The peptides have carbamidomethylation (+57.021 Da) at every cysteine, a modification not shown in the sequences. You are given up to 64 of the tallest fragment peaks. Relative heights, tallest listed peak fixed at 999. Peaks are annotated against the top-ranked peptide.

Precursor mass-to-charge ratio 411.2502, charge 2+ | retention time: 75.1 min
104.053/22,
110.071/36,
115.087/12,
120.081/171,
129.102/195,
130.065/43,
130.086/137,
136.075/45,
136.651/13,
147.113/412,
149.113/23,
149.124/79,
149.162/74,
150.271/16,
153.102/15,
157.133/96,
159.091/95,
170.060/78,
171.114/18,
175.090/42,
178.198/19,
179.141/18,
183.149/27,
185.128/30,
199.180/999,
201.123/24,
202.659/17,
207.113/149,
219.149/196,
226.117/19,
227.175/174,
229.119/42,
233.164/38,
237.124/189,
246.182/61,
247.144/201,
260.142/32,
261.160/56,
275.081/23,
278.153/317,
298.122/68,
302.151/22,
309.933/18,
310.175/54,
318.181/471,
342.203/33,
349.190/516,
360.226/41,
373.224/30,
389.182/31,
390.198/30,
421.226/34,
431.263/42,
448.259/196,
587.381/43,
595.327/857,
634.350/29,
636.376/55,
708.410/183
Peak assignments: y1 147.113 | y2 278.153 | y3 349.190 | y4 448.259 | y5 595.327 | y6 708.410 | b2 227.175 | y1-18 129.102 | y1-17 130.086 | y2-18 260.142 | a2 199.180 | internal VA 171.114 | internal FV-28 219.149 | internal IF-28 233.164 | internal FV 247.144 | internal IF 261.160 | internal VAM 302.151 | internal FVA 318.181 | internal IFV 360.226 | internal IFVA 431.263 | imm(M) 104.053 | imm(F) 120.081
Putative peptide: LIFVAMK, probability 99%
Mods: none
Formula: C40H68N8O8S
Theoretical neutral mass: 820.4881 Da
Error: -2.7 ppm
Cleavages seen: 6 of 6
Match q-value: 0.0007
Source protein: Trimeric intracellular cation channel type A (TMEM38A, Q9H6F2)
Taxon: Homo sapiens
Measured neutral mass: 820.486 Da
Residues whose order the peaks leave open: none

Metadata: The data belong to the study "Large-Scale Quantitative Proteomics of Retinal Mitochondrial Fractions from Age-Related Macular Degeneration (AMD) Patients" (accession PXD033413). The sample was sourced from Homo sapiens. Conditions of this sample: material: retinal pigment epithelium, organelle-enriched fraction; clinical group: no AMD (Minnesota Grading System stage 1). Proteins were proteolysed with trypsin. Mass spectrometer used: Orbitrap Fusion Lumos.